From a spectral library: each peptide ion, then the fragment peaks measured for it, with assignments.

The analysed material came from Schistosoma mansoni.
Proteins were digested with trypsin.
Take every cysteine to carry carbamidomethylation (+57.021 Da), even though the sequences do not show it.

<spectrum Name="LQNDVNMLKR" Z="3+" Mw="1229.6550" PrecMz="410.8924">
<mass_to_charge>86.10 87.06 88.04 101.07 104.05 105.07 110.07 120.08 129.10 130.09 131.12 132.08 136.08 147.11 157.10 164.03 169.13 171.08 175.12 181.06 184.07 186.12 188.10 198.09 204.13 205.10 208.10 216.10 225.12 230.08 231.11 235.14 242.15 259.15 285.19 303.20 304.17 315.20 329.15 341.11 373.21 375.24 379.20 387.20 397.13 402.27 403.23 415.20 416.30 432.26 451.23 459.29 531.29 547.34 558.33 577.33 579.33 606.36 644.36 661.38 717.39 760.45 875.47 1099.57</mass_to_charge>
<I>78 7 4 4 3 99 14 21 46 7 14 3 24 20 5 9 3 4 20 35 3 10 5 6 62 9 3 66 3 8 3 9 4 5 3 56 39 12 5 6 8 8 6 11 21 7 3 8 8 5 8 44 3 16 3 6 11 100 8 38 27 12 3 4</I>
<ann>"immonium L/I" "immonium N" "immonium D" "immonium Q" "immonium M" "" "" "" "" "" "" "" "" "" "" "" "" "" "y1" "" "" "" "" "" "" "" "" "" "b2-NH3" "" "" "" "b2" "" "" "" "" "" "" "" "" "" "" "" "" "" "" "" "y3" "" "" "" "" "y4" "" "" "" "" "y5-NH3" "y5" "" "y6" "y7" "y9-H2O"</ann>
</spectrum>
Certainty: high, 99%

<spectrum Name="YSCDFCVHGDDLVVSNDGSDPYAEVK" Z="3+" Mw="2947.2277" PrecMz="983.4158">
<mass_to_charge>202.08 223.11 230.08 233.13 246.18 251.10 261.12 276.07 317.11 332.16 357.21 363.10 375.22 392.91 393.12 425.14 446.26 461.20 480.21 498.22 532.28 538.23 560.27 637.29 642.37 684.24 706.38 720.29 821.40 831.31 908.43 944.40 946.34 965.46 1041.39 1059.42 1069.38 1080.48 1106.36 1126.40 1158.49 1163.56 1164.56 1193.40 1194.53 1219.45 1241.44 1264.54 1281.56 1306.48 1356.47 1358.46 1363.61 1380.63 1405.55 1441.54 1441.56 1469.54 1568.62 1570.61 1571.67 1667.67 1811.26 2704.22</mass_to_charge>
<I>3 9 2 4 8 6 5 4 4 4 3 3 3 5 4 3 9 14 2 2 3 3 7 6 11 3 100 2 9 6 4 2 6 36 2 5 5 12 4 2 4 3 4 8 11 5 2 5 46 9 27 4 5 19 7 5 7 30 25 5 14 2 2 2</I>
<ann>"int(SN)" "a2" "int(ND)" "int(PY-CO)" "y2" "b2" "int(PY)" "int(CD)" "int(SND)" "int(PYA)" "y3-H2O" "int(SCD)" "y3" "" "b3-H2O" "int(HGDD)" "y4" "int(PYAE)" "" "" "" "" "int(PYAEV)" "" "" "" "y6" "" "y7" "" "y8" "" "" "y9" "a8" "" "b8" "y10" "" "b9" "" "" "" "" "y11" "" "b10" "y12-NH3" "y12" "" "b11" "" "y13-NH3" "y13" "" "" "a12" "b12" "b13" "" "" "b14" "" ""</ann>
</spectrum>
Certainty: high, 99%

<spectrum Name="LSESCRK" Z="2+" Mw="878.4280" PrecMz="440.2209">
<mass_to_charge>65.38 68.00 69.07 71.05 72.08 74.06 76.63 84.08 85.10 86.10 87.04 98.98 103.05 108.21 110.07 121.07 127.08 129.10 141.16 145.06 149.02 159.14 162.08 163.12 173.13 193.97 201.12 203.10 205.08 211.98 250.03 252.59 268.04 301.14 312.03 383.68 550.27 679.32 766.35 788.55</mass_to_charge>
<I>2 2 2 2 2 5 2 9 2 63 3 2 5 3 6 4 4 5 7 4 100 3 3 23 5 13 3 6 12 50 12 3 38 4 4 4 9 8 10 6</I>
<ann>"" "" "" "" "" "" "" "immonium K-NH3" "" "immonium L/I" "" "" "" "" "" "" "" "y1-H2O" "" "" "" "" "" "" "a2" "" "b2" "" "" "" "" "" "" "" "" "y6^2" "y4" "y5" "y6" ""</ann>
</spectrum>
Certainty: fairly high, 90%

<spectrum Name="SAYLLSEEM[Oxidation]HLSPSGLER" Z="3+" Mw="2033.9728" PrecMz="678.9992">
<mass_to_charge>147.11 159.08 173.13 175.12 183.11 188.07 199.18 201.12 205.10 207.11 217.08 221.10 235.11 249.16 251.15 260.20 277.12 277.15 304.13 312.16 317.18 322.14 346.13 390.20 392.15 396.82 407.23 414.22 417.21 419.14 435.22 459.21 474.27 538.23 561.30 566.22 602.22 630.22 651.31 658.35 715.31 727.37 743.30 745.39 766.34 792.39 800.89 830.33 839.27 840.46 856.39 858.47 879.42 940.49 943.42 995.53 1053.51 1078.57 1130.58 1142.56 1207.60 1271.59 1487.68 1587.27</mass_to_charge>
<I>6 10 3 11 2 3 4 4 2 2 3 2 2 26 4 4 7 11 4 1 4 39 4 2 1 2 3 4 2 15 7 2 5 2 4 3 3 5 4 62 3 3 6 100 2 6 2 2 28 2 5 52 2 5 4 35 2 12 1 3 3 2 2 8</I>
<ann>"" "b2" "int(LS-CO)" "y1" "int(LS-H2O)" "" "" "int(LS)" "" "int(AY-CO)" "int(SE)" "" "int(AY)" "int(YL-CO)" "int(HL)" "" "" "int(YL)" "b3-H2O" "" "" "b3" "int(SEE)" "" "" "" "a4" "" "b4-H2O" "" "b4" "int(LSEE)" "y4" "" "y5" "" "" "" "" "y6" "" "y7-H2O" "" "y7" "" "" "y14^2" "" "" "y8-H2O" "" "y8" "" "" "" "y9" "" "y10-CH4SO" "" "y10" "y11-CH4SO" "" "y13" ""</ann>
</spectrum>
Certainty: high, 99%